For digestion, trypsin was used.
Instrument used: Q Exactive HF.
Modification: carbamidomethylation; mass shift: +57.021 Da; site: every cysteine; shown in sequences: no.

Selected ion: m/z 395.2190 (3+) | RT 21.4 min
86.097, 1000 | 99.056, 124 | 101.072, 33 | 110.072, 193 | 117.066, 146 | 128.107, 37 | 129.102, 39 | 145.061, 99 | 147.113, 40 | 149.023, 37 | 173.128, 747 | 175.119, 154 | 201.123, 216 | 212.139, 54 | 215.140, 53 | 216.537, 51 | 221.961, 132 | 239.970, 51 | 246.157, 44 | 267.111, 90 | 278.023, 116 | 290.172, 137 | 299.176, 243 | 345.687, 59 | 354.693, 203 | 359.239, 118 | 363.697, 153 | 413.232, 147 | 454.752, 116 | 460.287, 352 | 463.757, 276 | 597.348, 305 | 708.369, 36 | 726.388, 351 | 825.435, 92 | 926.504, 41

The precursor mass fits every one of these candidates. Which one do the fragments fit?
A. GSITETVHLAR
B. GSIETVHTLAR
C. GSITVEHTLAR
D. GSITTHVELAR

C, which is GSITVEHTLAR. b and y ions matched: 7 for A, 9 for B, 12 for C and 7 for D.

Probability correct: 99%
Annotation: 175.12 -> y1, 246.16 -> y2, 359.24 -> y3, 460.29 -> y4, 597.35 -> y5, 299.18 -> y5²⁺, 726.39 -> y6, 363.70 -> y6²⁺, 413.23 -> y7²⁺, 926.50 -> y8, 463.76 -> y8²⁺, 145.06 -> b2, 290.17 -> y5-H2O²⁺, 354.69 -> y6-H2O²⁺, 454.75 -> y8-H2O²⁺, 117.07 -> a2, 173.13 -> int SI-CO, 201.12 -> int SI, 215.14 -> int IT, 267.11 -> int EH, 86.10 -> immonium L/I, 110.07 -> immonium H